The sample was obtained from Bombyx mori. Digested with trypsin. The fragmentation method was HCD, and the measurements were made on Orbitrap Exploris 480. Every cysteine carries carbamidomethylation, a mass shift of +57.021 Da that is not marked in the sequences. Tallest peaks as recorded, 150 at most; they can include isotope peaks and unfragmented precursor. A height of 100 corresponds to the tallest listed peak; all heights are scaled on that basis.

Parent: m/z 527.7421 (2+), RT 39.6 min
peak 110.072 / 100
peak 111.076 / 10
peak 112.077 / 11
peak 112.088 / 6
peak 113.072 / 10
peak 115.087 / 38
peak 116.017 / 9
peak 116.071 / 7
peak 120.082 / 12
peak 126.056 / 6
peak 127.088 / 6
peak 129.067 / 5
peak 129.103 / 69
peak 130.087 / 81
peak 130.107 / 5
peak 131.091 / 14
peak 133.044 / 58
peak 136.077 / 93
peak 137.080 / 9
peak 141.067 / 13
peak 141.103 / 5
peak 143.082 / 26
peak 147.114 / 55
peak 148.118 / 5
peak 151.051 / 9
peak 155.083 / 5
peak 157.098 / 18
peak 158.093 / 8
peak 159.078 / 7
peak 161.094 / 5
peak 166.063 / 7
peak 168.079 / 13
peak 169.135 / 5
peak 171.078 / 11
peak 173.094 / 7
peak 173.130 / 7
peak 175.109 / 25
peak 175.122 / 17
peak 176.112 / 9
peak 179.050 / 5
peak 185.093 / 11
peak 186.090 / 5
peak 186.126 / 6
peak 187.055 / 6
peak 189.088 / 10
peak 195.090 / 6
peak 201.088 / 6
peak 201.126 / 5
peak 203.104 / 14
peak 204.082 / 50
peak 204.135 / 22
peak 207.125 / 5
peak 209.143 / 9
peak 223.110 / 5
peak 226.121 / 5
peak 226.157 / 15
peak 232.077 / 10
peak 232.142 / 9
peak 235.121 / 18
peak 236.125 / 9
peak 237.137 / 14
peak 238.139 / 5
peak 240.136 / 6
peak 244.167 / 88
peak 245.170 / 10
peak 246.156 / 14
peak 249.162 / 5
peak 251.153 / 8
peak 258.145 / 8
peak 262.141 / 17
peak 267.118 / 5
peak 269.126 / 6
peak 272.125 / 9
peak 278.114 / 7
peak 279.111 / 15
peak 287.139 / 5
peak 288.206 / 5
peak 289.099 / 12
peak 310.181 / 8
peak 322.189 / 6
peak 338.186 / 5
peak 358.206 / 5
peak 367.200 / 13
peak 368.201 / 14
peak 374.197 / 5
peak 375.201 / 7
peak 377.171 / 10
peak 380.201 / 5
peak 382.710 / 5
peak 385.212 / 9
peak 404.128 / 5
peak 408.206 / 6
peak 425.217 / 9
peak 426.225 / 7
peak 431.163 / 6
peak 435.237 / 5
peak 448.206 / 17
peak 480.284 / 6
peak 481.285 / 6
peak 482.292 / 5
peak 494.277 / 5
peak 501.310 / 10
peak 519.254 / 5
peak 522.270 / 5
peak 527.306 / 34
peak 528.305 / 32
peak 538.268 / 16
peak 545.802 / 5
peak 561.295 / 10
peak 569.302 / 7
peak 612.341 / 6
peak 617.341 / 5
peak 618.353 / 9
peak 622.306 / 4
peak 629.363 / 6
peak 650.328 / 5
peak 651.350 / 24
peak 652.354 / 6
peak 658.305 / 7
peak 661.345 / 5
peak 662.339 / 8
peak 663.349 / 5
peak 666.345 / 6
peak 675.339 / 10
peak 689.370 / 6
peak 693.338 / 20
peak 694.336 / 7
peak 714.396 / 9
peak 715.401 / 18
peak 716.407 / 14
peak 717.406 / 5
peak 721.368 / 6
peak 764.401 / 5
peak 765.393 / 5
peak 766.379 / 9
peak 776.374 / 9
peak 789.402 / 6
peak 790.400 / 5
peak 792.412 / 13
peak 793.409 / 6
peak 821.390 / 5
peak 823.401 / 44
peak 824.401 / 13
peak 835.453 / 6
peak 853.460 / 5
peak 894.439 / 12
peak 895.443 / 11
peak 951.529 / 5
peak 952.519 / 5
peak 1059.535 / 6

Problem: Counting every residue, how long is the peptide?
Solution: The peptide has 9 residues.

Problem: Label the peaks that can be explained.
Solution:
| m/z | ion |
|---|---|
| 175.122 | y1 |
| 246.156 | y2 |
| 375.201 | y3 |
| 538.268 | y4 |
| 651.350 | y5 |
| 766.379 | y6 |
| 823.401 | y7 |
| 894.439 | y8 |
| 232.077 | b2 |
| 289.099 | b3 |
| 404.128 | b4 |
| 158.093 | y1-17 |
| 133.044 | a1 |
| 204.082 | a2 |
| 112.088 | immonium R-17 |
| 136.077 | immonium Y |
| 137.080 | immonium Y iso1 |
| 652.354 | y5 iso1 |
| 824.401 | y7 iso1 |
| 895.443 | y8 iso1 |

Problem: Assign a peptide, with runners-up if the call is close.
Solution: CAGDIYEAR
Conf.: 0.90
Lower-ranked matches: -

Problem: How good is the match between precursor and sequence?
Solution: The computed m/z is 527.7347; the error is therefore +13.9 ppm.

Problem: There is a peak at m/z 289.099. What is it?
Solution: The peak at m/z 289.099 is b3: the first 3 residues (CAG), charge 1+.